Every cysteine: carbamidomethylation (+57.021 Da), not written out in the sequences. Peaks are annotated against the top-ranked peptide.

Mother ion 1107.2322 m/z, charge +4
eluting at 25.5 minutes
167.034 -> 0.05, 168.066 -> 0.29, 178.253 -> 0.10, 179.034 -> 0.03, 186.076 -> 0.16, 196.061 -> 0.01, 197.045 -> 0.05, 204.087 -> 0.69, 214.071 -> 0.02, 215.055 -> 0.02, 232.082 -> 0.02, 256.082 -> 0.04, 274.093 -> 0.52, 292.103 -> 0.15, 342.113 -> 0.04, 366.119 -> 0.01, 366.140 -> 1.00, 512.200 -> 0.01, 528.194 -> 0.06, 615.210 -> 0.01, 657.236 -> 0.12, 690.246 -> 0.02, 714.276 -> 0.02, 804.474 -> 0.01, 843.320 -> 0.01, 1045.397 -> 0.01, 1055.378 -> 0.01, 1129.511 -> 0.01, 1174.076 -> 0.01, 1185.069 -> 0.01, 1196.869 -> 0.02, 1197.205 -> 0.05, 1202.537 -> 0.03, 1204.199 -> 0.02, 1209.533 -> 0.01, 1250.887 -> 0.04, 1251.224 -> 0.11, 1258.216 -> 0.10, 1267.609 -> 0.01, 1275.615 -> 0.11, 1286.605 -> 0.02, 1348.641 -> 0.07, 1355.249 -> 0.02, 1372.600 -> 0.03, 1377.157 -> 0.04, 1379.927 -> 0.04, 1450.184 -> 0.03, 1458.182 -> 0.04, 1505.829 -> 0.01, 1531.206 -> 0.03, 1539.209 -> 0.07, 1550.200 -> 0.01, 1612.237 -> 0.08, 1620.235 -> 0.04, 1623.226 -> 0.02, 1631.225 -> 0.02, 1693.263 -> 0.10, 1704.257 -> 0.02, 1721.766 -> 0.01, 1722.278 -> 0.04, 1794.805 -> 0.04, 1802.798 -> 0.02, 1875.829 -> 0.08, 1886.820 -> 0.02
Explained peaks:
342.11 → y2 +CY
615.21 → y5 +DGT
714.28 → y6 +V
843.32 → y7 +E
1045.40 → y9 +MA
804.47 → b8
168.07 → oxonium HexNAc-2H2O
186.08 → oxonium HexNAc-H2O
204.09 → oxonium HexNAc
366.14 → oxonium HexHexNAc
512.20 → oxonium HexHexNAcFuc
528.19 → oxonium Hex2HexNAc
1174.08 → Y0^2
1275.62 → Y1^2
1348.64 → Y1+Fuc^2
1377.16 → Y2^2
1450.18 → Y2+Fuc^2
1458.18 → Y3^2
1539.21 → Y4^2
1620.24 → Y5^2
Best candidate: LAGKPTHVNVSVVMAEVDGTCY carrying about 2077 Da of N-glycan of unsettled composition, taking the precursor as the M+2 isotope peak, probability 0.90
Observed mass: 4424.900 Da

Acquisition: The sample derives from Homo sapiens. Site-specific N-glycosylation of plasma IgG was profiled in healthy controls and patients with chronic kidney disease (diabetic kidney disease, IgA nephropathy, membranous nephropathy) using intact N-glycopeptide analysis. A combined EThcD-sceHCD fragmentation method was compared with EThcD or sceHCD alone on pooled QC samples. The digest was prepared with trypsin. Acquisition details: instrument Orbitrap Fusion Lumos, fragmentation HCD.